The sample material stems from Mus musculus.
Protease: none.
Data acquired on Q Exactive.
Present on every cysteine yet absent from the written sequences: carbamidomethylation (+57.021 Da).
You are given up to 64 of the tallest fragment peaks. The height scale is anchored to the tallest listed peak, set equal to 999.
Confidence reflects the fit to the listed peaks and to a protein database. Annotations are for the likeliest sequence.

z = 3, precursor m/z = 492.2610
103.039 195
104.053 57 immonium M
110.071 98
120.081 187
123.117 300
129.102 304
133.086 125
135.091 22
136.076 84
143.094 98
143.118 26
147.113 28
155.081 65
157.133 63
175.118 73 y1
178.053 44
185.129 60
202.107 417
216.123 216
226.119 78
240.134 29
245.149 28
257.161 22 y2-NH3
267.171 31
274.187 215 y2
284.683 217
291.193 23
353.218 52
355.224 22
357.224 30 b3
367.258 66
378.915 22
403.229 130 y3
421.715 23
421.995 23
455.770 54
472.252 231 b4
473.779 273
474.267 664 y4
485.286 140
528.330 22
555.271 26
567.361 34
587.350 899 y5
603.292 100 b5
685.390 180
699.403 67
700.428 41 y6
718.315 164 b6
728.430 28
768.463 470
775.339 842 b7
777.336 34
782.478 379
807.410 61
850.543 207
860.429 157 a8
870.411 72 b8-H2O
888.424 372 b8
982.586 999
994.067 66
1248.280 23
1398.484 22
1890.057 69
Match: RSLDMDGIIAEVR
ID confidence: near certain, 99%
Other candidates: none
PTMs: none
Formula: C61H107N19O21S
Monoisotopic mass: 1473.7610 Da
Mass error: +0.1 ppm
Cleavages seen: 10 of 12
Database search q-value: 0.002
Protein: Keratin, type II cytoskeletal 8 (Krt8, P11679)
Protein positions: 258-270